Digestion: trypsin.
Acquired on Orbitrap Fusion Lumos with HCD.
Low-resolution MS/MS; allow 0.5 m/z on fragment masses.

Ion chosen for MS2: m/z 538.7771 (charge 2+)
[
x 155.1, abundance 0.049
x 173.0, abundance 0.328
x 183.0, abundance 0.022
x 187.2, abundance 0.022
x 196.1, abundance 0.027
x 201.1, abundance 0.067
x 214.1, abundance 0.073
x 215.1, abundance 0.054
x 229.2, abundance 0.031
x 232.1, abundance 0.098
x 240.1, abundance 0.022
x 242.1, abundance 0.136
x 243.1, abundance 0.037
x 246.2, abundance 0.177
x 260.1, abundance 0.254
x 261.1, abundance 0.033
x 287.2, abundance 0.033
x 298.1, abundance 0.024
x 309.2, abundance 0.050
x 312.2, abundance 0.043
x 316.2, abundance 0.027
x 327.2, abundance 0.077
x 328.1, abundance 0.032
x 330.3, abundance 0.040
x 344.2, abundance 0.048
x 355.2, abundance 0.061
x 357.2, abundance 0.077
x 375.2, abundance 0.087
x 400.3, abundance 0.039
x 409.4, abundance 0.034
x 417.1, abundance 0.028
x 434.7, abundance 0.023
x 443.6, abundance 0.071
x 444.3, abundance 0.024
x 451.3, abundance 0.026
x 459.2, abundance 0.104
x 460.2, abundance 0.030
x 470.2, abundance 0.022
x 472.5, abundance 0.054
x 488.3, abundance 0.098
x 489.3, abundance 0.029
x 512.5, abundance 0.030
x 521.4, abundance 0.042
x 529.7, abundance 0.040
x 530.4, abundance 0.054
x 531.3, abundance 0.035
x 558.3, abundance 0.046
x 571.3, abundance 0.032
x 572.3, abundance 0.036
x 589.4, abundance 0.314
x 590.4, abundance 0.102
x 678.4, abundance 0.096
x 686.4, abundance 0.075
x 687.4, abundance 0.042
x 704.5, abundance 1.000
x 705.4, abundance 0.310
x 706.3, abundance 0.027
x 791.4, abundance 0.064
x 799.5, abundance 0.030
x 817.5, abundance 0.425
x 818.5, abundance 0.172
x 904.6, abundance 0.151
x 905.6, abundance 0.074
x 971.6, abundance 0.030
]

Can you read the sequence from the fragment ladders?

Given a precursor m/z of 538.7771 and a charge of 2+, the neutral mass equals 1075.540 Da.

The y-ion series, read from the C-terminus, with a start of 19.018 (water plus a proton):
y2 246.2: +227.2 = possibly A + R, or K/Q + V, or L/I + N
y3 375.2: +129.0 = E
y4 488.3: +113.1 = L/I
y5 589.4: +101.1 = T
y6 704.5: +115.1 = D
y7 817.5: +113.0 = L/I
y8 904.6: +87.1 = S
Gap from the last y ion to MH+: 171.9 = possibly A + T, or D + G

The b series goes from the N-terminus, and its starting value is a proton (1.007):
b2 173.0: +172.0 = possibly A + T, or D + G
b3 260.1: +87.1 = S

Partial sequence: (172.0 Da)SLDTLE(227.2 Da). Mass does not tell L from I, so L stands for either.

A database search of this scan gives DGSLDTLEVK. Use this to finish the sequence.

172.0 = DG (calculated 172.048)
227.2 = VK (calculated 227.163)
Whole peptide: calculated 1075.540 Da, measured 1075.540.

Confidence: firm
Annotated peaks: 704.5: y6, 817.5: y7, 173.0: b2, 589.4: y5, 705.4: y6 13C, 260.1: b3, 246.2: y2, 818.5: y7 13C, 904.6: y8, 242.1: b3-H2O, 590.4: y5 13C, 488.3: y4, 232.1: a3, 375.2: y3, 686.4: y6-H2O, 905.6: y8 13C, 355.2: b4-H2O, 155.1: b2-H2O, 229.2: y2-NH3, 799.5: y7-H2O, 489.3: y4 13C, 470.2: b5-H2O